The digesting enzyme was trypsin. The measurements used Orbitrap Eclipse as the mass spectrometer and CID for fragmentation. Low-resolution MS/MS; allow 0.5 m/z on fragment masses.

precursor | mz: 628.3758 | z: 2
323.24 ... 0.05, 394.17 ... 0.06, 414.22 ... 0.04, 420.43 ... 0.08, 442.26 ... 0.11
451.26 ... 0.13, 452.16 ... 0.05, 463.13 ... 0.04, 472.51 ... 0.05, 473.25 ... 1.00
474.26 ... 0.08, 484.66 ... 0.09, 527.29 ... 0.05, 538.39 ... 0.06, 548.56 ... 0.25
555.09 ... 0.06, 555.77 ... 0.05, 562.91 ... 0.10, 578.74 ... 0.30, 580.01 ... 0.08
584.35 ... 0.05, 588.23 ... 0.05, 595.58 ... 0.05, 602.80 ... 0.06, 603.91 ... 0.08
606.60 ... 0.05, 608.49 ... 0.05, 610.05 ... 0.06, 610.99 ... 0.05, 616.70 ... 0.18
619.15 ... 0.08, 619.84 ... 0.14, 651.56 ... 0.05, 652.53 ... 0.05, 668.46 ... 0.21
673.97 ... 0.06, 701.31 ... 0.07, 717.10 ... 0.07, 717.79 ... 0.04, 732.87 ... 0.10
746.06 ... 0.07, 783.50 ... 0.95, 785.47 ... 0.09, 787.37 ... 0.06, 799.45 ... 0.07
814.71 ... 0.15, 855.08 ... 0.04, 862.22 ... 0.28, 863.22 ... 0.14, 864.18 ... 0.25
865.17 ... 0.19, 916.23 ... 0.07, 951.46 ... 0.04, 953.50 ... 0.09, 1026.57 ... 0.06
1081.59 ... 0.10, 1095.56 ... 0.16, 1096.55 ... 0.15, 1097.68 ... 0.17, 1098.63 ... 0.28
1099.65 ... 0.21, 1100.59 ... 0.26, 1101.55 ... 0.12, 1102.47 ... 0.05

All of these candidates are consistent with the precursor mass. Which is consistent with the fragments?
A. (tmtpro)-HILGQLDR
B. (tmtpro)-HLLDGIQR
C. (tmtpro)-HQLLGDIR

Candidate B.

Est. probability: 0.99
Fragment annotation: {"414.22": "a1", "442.26": "b1", "473.25": "y4", "474.26": "y4 13C", "527.29": "a2", "588.23": "y5", "668.46": "b3", "701.31": "y6", "783.50": "b4", "953.50": "b6", "1081.59": "b7"}